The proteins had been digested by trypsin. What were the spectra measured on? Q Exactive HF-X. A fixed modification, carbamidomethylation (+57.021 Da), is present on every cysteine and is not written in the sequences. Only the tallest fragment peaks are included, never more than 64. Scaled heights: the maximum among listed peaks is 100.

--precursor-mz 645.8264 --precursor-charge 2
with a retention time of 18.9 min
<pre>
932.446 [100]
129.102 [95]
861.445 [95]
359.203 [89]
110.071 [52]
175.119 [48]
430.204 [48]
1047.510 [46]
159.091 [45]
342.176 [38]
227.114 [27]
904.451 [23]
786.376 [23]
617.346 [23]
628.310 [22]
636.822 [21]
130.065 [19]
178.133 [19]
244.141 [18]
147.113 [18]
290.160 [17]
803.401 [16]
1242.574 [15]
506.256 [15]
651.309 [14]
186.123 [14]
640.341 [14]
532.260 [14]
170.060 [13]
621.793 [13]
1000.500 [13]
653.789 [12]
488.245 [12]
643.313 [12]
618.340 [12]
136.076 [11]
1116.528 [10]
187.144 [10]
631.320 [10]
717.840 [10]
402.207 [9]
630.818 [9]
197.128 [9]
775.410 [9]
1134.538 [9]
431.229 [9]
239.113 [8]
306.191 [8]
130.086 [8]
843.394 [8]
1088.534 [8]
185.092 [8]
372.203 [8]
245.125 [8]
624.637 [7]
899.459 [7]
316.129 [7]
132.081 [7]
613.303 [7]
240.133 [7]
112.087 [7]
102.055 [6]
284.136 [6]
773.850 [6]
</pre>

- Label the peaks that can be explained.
  y1 at 175.119, y3 at 359.203, y4 at 488.245, y5 at 651.309, y7 at 861.445, y7++ at 431.229, y9 at 1047.510, b2 at 244.141, b4 at 430.204, b6 at 640.341, b7 at 803.401, b7++ at 402.207, b8 at 932.446, b10 at 1116.528, y2-NH3 at 245.125, y3-NH3 at 342.176, b2-NH3 at 227.114, b3-NH3 at 284.136, b7-NH3 at 786.376, a7 at 775.410, a8 at 904.451, a10 at 1088.534, precursor-H2O++ at 636.822, int. PS at 185.092, imm(E) at 102.055, imm(R-NH3) at 112.087, imm(Y) at 136.076

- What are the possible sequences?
  SRGEPLYEPSR, 99%

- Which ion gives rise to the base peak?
  m/z 932.446 represents b8, namely the first 8 residues (SRGEPLYE), charge 1+.